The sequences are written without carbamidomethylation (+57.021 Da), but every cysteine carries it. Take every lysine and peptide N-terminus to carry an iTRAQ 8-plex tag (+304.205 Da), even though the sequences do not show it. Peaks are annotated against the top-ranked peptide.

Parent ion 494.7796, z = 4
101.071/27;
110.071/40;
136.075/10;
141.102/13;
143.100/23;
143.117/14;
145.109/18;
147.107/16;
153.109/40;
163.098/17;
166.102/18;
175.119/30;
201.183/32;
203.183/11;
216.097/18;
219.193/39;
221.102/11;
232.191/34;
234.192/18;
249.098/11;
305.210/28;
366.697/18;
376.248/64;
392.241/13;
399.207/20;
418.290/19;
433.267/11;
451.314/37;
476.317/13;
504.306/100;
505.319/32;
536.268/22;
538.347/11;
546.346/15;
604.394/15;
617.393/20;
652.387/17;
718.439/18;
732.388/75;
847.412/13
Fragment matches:
  101.071 immonium Q
  110.071 immonium H
  175.119 y1
  216.097 int. TGG
  305.210 tag ion
  366.697 y6 2+
  376.248 b1
  399.207 y3
  476.317 a2
  504.306 b2
  536.268 y4
  617.393 b3
  732.388 y6
  847.412 y7
Shortlist:
1) AQIATGGIIDPVHSHR (99%)
Modified residues: only the fixed ones | Chemical formula: C79[13C]7H142N27[15N]O25 | Mass error: -0.7 ppm | Bond coverage: 8 of 15 | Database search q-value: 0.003 | Precursor neutral mass: 1975.089 Da

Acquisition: Protein cleavage by trypsin. Measurements were performed with Q Exactive as the instrument.